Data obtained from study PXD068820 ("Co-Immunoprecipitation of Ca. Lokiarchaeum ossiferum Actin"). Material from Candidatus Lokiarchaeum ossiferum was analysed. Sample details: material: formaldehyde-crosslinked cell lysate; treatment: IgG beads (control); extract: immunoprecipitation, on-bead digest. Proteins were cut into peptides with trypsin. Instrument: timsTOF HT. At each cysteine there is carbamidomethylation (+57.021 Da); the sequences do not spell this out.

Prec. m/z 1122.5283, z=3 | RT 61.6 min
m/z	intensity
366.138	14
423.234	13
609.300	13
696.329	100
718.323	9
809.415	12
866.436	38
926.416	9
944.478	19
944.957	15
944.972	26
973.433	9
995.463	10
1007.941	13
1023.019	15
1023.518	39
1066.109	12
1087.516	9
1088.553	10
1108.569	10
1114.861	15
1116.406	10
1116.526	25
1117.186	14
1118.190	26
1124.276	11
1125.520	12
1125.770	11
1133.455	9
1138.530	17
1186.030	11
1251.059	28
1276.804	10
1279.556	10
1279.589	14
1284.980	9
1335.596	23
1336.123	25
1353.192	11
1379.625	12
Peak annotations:
m/z 423.23: y3 +FTR
m/z 609.30: y5 +GE
m/z 696.33: y6 +S
m/z 809.42: y7 +I
m/z 866.44: y8 +G
m/z 995.46: y9 +E
m/z 1108.57: y10 +L
m/z 944.48: y16^2
m/z 973.43: b8
m/z 926.42: b16^2
m/z 1007.94: b17^2 +Y
m/z 1186.03: b20^2 +QDL
m/z 1335.60: b23^2 +EGI
m/z 1116.53: precursor-H2O^3
m/z 944.97: y16^2+i
ID: TFDLTHEESTTESPYLYQDLEGISGEFTR
Match confidence: 90%
Close rivals: none in contention
Modifications: none; Elemental formula: C148H217N35O55; Monoisotopic mass: 3364.5259 Da; Error: +11.0 ppm; Explained intensity: 47%; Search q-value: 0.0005; Residues whose order the peaks leave open: T1-E8, S9-S13, P14-L16, Q18-D19, G25-E26, F27-R29